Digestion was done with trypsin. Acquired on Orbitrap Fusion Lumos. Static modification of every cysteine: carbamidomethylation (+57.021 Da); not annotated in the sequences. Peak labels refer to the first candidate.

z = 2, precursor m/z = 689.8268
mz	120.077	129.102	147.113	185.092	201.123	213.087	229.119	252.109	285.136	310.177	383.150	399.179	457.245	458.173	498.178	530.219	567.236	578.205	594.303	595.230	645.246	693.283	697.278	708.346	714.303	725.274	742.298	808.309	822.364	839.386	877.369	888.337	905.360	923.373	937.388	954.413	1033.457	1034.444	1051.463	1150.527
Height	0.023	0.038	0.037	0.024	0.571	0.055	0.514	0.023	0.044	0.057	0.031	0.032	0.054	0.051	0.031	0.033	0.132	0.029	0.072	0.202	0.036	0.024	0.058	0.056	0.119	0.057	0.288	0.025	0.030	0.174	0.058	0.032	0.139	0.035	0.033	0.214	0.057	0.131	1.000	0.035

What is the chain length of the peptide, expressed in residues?
Its length is 11 residues.

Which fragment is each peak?
147.11 y1 +K; 310.18 y2 +Y; 457.25 y3 +F; 594.30 y4 +H; 708.35 y5 +N; 839.39 y6 +M; 954.41 y7 +D; 1051.46 y8 +P; 1150.53 y9 +V; 229.12 b2 +DL; 129.10 y1-H2O; 822.36 y6-NH3; 937.39 y7-NH3; 1033.46 y8-H2O; 1034.44 y8-NH3; 201.12 a2; 185.09 internal PD-CO; 213.09 internal PD; 252.11 internal NH; 285.14 internal HF; 383.15 internal MNH; 399.18 internal NHF; 458.17 internal PDMN; 498.18 internal DMNH; 530.22 internal MNHF; 595.23 internal PDMNH; 742.30 internal PDMNHF

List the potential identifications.
DLVPDMNHFYK (prob. 99%)

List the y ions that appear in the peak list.
y1, y2, y3, y4, y5, y6, y7, y8 and y9.